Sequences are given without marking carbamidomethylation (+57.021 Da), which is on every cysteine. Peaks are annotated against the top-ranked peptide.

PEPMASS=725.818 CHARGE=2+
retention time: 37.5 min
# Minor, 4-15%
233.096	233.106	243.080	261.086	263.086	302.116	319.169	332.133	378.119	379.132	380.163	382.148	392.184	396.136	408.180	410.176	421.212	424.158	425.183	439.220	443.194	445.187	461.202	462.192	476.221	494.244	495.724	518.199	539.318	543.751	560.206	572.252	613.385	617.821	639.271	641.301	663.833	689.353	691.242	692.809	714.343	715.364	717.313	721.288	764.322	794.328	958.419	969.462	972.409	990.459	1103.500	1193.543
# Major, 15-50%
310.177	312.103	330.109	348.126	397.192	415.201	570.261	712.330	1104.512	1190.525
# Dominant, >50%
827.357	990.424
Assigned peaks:
233.096 → a2
243.080 → b2-H2O
261.086 → b2
310.177 → y2
330.109 → b3-H2O
348.126 → b3
392.184 → IYD internal
421.212 → y3-H2O
424.158 → MEY internal
439.220 → y3
443.194 → b4-H2O
461.202 → b4
495.724 → y8^2
543.751 → y9-NH3^2
570.261 → y4
641.301 → y5
712.330 → y6
717.313 → precursor-NH3^2
721.288 → b6-H2O
827.357 → y7
972.409 → y8-H2O
990.424 → y8
1103.500 → y9
1190.525 → y10
ID: EMSIYDAAMEYK, very strong
Modified residues: none
Chemical formula: C63H95N13O22S2
Calculated mass: 1449.6156 Da
Matched intensity: 58%
Bonds covered: 9 of 11
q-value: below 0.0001

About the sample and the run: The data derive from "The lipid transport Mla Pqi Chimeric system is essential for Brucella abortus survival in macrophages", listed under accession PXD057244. Sample from Brucella abortus. Sample conditions: material: cell lysate; extract: Strep-tag affinity pull-down of MpcA (MagStrep XT beads). The protein sample was treated with trypsin for digestion. Measurements were performed with timsTOF Pro as the instrument.